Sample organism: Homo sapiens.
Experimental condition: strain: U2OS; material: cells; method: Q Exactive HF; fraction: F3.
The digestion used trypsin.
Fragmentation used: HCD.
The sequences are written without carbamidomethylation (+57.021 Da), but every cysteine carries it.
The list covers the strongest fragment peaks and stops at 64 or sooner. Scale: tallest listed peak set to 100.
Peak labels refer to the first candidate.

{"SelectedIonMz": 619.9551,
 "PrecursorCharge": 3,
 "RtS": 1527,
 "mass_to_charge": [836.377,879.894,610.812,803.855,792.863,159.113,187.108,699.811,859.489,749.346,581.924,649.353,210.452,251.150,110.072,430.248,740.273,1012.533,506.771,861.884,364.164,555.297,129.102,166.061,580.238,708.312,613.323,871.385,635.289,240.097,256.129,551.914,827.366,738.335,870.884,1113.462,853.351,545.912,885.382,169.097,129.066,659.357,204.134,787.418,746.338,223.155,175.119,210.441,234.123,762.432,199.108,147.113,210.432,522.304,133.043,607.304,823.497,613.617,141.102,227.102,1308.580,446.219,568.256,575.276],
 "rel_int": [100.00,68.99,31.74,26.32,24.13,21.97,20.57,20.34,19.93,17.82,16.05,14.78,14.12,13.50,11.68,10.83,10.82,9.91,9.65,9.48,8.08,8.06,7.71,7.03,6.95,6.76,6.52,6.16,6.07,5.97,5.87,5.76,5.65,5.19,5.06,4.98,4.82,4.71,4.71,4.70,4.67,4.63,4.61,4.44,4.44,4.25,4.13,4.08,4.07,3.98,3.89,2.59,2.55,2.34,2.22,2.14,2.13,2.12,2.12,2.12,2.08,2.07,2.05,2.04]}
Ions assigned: 147.113 y1 +K, 204.134 y2 +G, 364.164 y3 +C, 580.238 y5 +SE, 740.273 y6 +C, 853.351 y7 +I, 1113.462 y9 +PY, 635.289 y10²⁺ +R, 699.811 y11²⁺ +E, 749.346 y12²⁺ +V, 792.863 y13²⁺ +S, 836.377 y14²⁺ +S, 879.894 y15²⁺ +S, 187.108 b2 +VS, 129.102 y1-H2O, 827.366 y14-H2O²⁺, 870.884 y15-H2O²⁺, 871.385 y15-NH3²⁺, 169.097 b2-H2O, 256.129 b3-H2O, 159.113 a2, 133.043 imm. C(cam)
Ranking: {"VSSSVERPYICSECGK": 0.99}
Molecular formula: C76H124N22O28S2; Precursor error: +2.0 ppm; Protein: Zinc finger and SCAN domain-containing protein 23 (ZSCAN23, Q3MJ62)